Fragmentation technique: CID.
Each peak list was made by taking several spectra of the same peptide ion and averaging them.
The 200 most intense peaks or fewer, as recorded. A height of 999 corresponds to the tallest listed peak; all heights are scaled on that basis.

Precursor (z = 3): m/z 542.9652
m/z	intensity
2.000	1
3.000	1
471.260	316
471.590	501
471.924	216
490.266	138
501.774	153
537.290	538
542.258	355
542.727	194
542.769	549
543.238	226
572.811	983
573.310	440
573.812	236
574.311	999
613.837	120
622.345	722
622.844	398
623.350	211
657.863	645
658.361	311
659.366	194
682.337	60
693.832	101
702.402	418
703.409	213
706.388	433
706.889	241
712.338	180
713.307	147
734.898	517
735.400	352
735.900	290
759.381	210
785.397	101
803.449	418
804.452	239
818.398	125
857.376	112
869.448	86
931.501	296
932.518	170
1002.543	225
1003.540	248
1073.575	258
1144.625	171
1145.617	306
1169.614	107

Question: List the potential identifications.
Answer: SAGPAVAAAQTKPSVSGK
Assignment confidence: firm, 99%

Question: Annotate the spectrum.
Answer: 471.260 -> y15^3, 471.590 -> y15^3 isotope, 471.924 -> y15^3 2nd isotope, 490.266 -> y16^3, 501.774 -> y10^2, 537.290 -> y11^2, 572.811 -> y12^2, 573.310 -> y12^2 isotope, 573.812 -> y12^2 2nd isotope, 574.311 -> y6, 613.837 -> y13-NH3^2, 622.345 -> y13^2, 622.844 -> y13^2 isotope, 623.350 -> y13^2 2nd isotope, 657.863 -> y14^2, 658.361 -> y14^2 isotope, 702.402 -> y7, 703.409 -> y7 isotope, 706.388 -> y15^2, 706.889 -> y15^2 isotope, 734.898 -> y16^2, 735.400 -> y16^2 isotope, 735.900 -> y16^2 2nd isotope, 803.449 -> y8, 804.452 -> y8 isotope, 931.501 -> y9, 932.518 -> y9 isotope, 1002.543 -> y10, 1003.540 -> y10 isotope, 1073.575 -> y11, 1144.625 -> y12